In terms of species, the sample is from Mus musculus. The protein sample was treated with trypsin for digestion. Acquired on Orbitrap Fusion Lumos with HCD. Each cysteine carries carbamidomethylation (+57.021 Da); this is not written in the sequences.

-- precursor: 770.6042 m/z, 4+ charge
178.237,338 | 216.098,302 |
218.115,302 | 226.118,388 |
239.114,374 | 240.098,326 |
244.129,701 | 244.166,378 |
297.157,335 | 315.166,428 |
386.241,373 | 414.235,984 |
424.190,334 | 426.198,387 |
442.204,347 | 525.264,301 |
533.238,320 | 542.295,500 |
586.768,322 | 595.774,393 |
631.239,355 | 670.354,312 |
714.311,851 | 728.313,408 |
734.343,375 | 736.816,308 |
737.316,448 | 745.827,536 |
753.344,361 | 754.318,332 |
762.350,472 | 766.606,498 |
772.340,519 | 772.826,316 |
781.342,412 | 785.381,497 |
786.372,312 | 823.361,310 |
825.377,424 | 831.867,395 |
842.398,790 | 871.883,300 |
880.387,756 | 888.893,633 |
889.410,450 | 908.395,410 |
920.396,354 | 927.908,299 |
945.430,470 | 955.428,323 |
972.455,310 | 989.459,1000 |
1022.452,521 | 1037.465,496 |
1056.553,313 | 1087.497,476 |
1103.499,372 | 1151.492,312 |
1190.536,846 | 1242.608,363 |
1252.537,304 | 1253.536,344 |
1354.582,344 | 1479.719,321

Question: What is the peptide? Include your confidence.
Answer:
1. KDAVQQDGFNSLNTAHTTENHGTGNHSAQ | 98%

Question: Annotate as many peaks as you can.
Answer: 216.098 [int. NT] | 218.115 [y_2+] | 226.118 [b_2-H2O+] | 239.114 [int. HT] | 244.129 [b_2+] | 297.157 [b_3-H2O+] | 315.166 [b_3+] | 386.241 [a_4+] | 414.235 [b_4+] | 424.190 [y_4-H2O+] | 442.204 [y_4+] | 525.264 [b_5-NH3+] | 542.295 [b_5+] | 586.768 [b_11-H2O++] | 595.774 [b_11++] | 670.354 [b_6+] | 714.311 [y_7+] | 736.816 [y_14-H2O++] | 737.316 [y_14-NH3++] | 745.827 [y_14++] | 754.318 [y_8-NH3+] | 772.340 [y_15-H2O++] | 772.826 [y_15-NH3++] | 781.342 [y_15++] | 785.381 [b_7+] | 786.372 [b_15-H2O++] | 823.361 [y_16-NH3++] | 825.377 [b_8-NH3+] | 831.867 [y_16++] | 842.398 [b_8+] | 880.387 [y_17-NH3++] | 888.893 [y_17++] | 908.395 [y_9+] | 945.430 [y_18++] | 972.455 [b_9-NH3+] | 989.459 [b_9+] | 1022.452 [y_10+] | 1037.465 [y_20-NH3++] | 1103.499 [b_10+] | 1151.492 [y_11+] | 1190.536 [b_11+] | 1252.537 [y_12+] | 1253.536 [y_12+ isotope]

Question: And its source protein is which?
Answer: Serine/threonine-protein phosphatase 2B catalytic subunit beta isoform (Ppp3cb, P48453), residues 497 to 525.

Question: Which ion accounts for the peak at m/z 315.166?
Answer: Peak m/z 315.166 -> b_3+: the first 3 residues (KDA), charge 1+.

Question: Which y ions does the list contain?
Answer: y2, y4, y7, y9, y10, y11, y12, y14, y15, y16, y17 and y18.